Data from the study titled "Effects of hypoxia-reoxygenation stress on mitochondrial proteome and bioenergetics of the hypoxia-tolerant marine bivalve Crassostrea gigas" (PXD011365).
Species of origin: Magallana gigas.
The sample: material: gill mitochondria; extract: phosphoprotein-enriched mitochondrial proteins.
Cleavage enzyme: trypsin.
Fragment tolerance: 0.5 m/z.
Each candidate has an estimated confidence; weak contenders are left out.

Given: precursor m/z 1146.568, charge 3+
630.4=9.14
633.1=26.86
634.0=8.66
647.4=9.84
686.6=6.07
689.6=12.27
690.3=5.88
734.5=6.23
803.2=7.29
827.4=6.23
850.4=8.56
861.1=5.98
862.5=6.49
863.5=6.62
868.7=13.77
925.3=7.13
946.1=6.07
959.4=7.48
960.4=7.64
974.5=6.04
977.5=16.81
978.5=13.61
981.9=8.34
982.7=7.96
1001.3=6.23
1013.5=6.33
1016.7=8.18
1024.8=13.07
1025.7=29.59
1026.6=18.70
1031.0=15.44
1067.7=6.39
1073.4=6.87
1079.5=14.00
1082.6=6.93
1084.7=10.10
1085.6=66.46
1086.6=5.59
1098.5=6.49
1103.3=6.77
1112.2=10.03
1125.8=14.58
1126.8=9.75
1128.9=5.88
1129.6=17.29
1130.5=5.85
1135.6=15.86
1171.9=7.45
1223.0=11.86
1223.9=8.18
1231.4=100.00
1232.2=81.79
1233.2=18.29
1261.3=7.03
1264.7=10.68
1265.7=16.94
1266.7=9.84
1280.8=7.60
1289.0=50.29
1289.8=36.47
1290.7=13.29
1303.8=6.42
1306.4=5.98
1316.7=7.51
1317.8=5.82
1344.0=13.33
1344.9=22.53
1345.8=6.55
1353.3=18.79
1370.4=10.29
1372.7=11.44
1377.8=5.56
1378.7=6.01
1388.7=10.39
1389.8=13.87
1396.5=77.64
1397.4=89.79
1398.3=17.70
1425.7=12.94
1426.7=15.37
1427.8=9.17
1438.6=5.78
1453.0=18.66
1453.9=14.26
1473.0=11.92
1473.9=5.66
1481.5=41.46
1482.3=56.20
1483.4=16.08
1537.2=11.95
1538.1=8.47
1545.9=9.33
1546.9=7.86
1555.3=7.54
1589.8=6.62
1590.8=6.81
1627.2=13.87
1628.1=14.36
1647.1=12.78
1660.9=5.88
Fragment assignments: 1264.7 y11+; 633.1 y11++; 1377.8 y12+; 689.6 y12++; 868.7 y15++; 1025.7 y18++; 1125.8 y20++; 1231.4 y22++; 1289.0 y23++; 1396.5 y25++; 1453.0 y26++; 1481.5 y27++; 1627.2 y29++; 647.4 b6+; 734.5 b7+; 862.5 b8+; 977.5 b9+; 1388.7 b13+; 1031.0 b19++; 959.4 b9-H2O+; 960.4 b9-NH3+; 981.9 y17++ or y27-H2O+++; 1378.7 y12+ iso1
Peptide: GQYQGLSQDPNSLSNLDQDLPNNMIHQVAIK
Confidence in the match: fairly high
Mods: none | Calculated mass: 3436.6681 Da | Explained intensity: 33% | Backbone bonds with an ion: 12 of 30 | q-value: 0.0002